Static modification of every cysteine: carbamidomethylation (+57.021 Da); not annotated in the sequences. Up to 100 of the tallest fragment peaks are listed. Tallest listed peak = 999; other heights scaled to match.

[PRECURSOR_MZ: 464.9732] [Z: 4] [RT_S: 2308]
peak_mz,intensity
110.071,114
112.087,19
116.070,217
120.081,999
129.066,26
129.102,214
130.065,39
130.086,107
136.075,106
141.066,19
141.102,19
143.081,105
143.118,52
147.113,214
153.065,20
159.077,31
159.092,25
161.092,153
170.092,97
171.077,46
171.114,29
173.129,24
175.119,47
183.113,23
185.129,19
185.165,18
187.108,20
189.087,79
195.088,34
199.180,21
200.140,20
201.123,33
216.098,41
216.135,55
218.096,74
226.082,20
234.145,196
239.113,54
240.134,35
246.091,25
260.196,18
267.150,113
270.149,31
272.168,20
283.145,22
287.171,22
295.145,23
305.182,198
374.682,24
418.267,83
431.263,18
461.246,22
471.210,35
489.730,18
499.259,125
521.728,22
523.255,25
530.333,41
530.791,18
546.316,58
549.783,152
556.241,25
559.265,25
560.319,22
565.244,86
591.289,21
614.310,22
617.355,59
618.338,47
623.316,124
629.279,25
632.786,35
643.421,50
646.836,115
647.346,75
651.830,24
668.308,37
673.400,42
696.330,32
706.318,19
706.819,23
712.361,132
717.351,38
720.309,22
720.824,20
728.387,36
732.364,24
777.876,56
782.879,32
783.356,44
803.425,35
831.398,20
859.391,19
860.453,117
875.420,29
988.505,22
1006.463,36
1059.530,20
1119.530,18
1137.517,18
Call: STNMMGHRVDYFIASK
Match confidence: very high, 99%
Alternative assignments: nothing close
Modified residues: none | Molecular formula: C80H125N23O24S2 | Precursor mass error: -3.9 ppm | Matched intensity: 55% | Backbone bonds with an ion: 10 of 15 | Neutral mass: 1855.864 Da | Residues the ladder does not order: S1-T2, H7-D10, Y11-F12
Interpreted peaks: 110.07: imm(H), 112.09: imm(R-NH3), 120.08: imm(F), 129.10: y1-H2O, 130.09: y1-NH3, 136.08: imm(Y), 141.07: internal-AS-H2O, 147.11: y1, 159.08: internal-AS, 161.09: a2, 171.08: b2-H2O, 185.13: internal-IA, 189.09: b2, 195.09: internal-GH, 201.12: y4-NH3²⁺, 216.10: internal-TN, 216.14: y2-H2O, 218.10: internal-NM-CO, 234.15: y2, 246.09: internal-NM, 287.17: y3-H2O, 305.18: y3, 418.27: y4, 556.24: b10-H2O²⁺, 565.24: b10²⁺, 618.34: y10²⁺, 646.84: y11²⁺, 712.36: y12²⁺, 720.31: b12²⁺, 728.39: y6, 777.88: y13²⁺
Likely also present: FFTHGWAGWRK, 3+, precursor 464.90. Ions: 295.15: b2, 546.32: y4, 617.36: y5, 803.43: y6, 860.45: y7

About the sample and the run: The study covers Homo sapiens and Mus musculus. Recorded for this sample: strain: C57BL/6; material: cerebellum; genotype: wild type; extract: whole tissue lysate (8 M urea); method: Orbitrap Exploris 480. The digest was prepared with trypsin. Fragmentation used: HCD.